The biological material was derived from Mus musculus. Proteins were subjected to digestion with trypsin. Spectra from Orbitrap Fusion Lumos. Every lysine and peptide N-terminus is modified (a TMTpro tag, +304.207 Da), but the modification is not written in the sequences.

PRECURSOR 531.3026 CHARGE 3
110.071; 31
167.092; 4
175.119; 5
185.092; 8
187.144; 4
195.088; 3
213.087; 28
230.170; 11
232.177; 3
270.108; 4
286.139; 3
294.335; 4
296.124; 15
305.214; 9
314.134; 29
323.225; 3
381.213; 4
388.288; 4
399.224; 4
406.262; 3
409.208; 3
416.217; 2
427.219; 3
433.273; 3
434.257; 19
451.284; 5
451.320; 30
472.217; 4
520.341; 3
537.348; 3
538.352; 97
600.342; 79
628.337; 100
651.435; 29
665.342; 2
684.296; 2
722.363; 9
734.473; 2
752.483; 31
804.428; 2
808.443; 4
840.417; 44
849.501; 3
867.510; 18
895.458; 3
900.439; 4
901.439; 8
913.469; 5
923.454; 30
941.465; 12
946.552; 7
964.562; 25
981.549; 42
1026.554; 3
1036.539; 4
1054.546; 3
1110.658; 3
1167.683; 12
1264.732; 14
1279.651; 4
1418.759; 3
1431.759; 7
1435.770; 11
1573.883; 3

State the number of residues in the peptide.
The peptide has 9 residues.

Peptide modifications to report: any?
Nope.

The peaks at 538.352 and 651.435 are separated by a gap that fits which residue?
With a residue mass of 113.084, leucine or isoleucine (L/I) matches the gap of 113.083.

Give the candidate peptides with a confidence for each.
EGHPDTLSK
Confidence: high

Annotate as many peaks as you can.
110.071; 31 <imm H>
167.092; 4 <internal GH-CO>
175.119; 5 <?>
185.092; 8 <internal PD-CO>
187.144; 4 <?>
195.088; 3 <internal GH>
213.087; 28 <internal PD>
230.170; 11 <?>
232.177; 3 <?>
270.108; 4 <?>
286.139; 3 <?>
294.335; 4 <?>
296.124; 15 <internal PDT-H2O>
305.214; 9 <cleaved tag>
314.134; 29 <internal PDT>
323.225; 3 <?>
381.213; 4 <?>
388.288; 4 <?>
399.224; 4 <?>
406.262; 3 <a1>
409.208; 3 <?>
416.217; 2 <?>
427.219; 3 <internal PDTL>
433.273; 3 <?>
434.257; 19 <b1>
451.284; 5 <?>
451.320; 30 <y1>
472.217; 4 <?>
520.341; 3 <y2-H2O>
537.348; 3 <?>
538.352; 97 <y2>
600.342; 79 <a3>
628.337; 100 <b3>
651.435; 29 <y3>
665.342; 2 <?>
684.296; 2 <?>
722.363; 9 <?>
734.473; 2 <y4-H2O>
752.483; 31 <y4>
804.428; 2 <?>
808.443; 4 <?>
840.417; 44 <b5>
849.501; 3 <y5-H2O>
867.510; 18 <y5>
895.458; 3 <?>
900.439; 4 <?>
901.439; 8 <?>
913.469; 5 <a6>
923.454; 30 <b6-H2O>
941.465; 12 <b6>
946.552; 7 <y6-H2O>
964.562; 25 <y6>
981.549; 42 <?>
1026.554; 3 <a7>
1036.539; 4 <b7-H2O>
1054.546; 3 <b7>
1110.658; 3 <?>
1167.683; 12 <?>
1264.732; 14 <?>
1279.651; 4 <?>
1418.759; 3 <?>
1431.759; 7 <?>
1435.770; 11 <?>
1573.883; 3 <?>